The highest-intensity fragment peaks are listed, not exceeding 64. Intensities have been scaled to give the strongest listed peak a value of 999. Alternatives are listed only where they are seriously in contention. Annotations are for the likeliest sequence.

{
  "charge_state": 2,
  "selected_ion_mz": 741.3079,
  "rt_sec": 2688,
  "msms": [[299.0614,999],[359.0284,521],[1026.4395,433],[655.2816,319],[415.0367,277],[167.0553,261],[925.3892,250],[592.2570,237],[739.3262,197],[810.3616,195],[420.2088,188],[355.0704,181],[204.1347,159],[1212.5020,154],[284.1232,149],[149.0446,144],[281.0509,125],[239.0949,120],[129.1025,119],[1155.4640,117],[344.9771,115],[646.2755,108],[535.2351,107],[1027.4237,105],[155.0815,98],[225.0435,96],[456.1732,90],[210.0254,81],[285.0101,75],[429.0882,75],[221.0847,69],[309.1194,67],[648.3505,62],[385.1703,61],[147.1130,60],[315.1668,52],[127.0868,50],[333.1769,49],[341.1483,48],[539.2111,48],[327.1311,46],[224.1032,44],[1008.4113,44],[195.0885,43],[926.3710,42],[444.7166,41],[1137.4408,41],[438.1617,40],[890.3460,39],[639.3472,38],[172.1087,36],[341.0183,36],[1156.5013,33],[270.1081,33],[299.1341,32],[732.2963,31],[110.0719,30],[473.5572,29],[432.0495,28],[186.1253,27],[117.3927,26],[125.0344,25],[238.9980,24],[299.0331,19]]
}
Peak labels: y1 at 147.1130, y2 at 204.1347, y3 at 333.1769, y4 at 420.2088, y5 at 535.2351, y6 at 592.2570, y7 at 739.3262, y8 at 810.3616, y9 at 925.3892, y10 at 1026.4395, y12 at 1212.5020, y13^2 at 655.2816, b3 at 270.1081, b4 at 327.1311, b5 at 456.1732, b9 at 890.3460, y1-18 at 129.1025, y2-18 at 186.1253, y3-18 at 315.1668, y13-18^2 at 646.2755, b4-18 at 309.1194, b5-18 at 438.1617, b6-18 at 539.2111, a4 at 299.1341, p-18^2 at 732.2963, internal GP-28 at 127.0868, internal GP at 155.0815, internal PGE at 284.1232, internal GPGE at 341.1483, internal PGET at 385.1703
Peptide call: DGPGETDAFGN[+0.9840]SEGK (confidence 90%)
Theoretical neutral mass: 1480.5954 Da; Precursor error: +3.9 ppm; Share of listed intensity explained: 47%; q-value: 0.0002; Measured neutral mass: 1480.601 Da

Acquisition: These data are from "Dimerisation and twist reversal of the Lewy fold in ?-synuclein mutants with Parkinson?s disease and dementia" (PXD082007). Sample from Homo sapiens. Recorded for this sample: material: brain; extract: sarkosyl-insoluble fraction; method: label-free LC-MS/MS, Q Exactive Plus. Protein digestion was performed with trypsin. How were the ions fragmented? By HCD.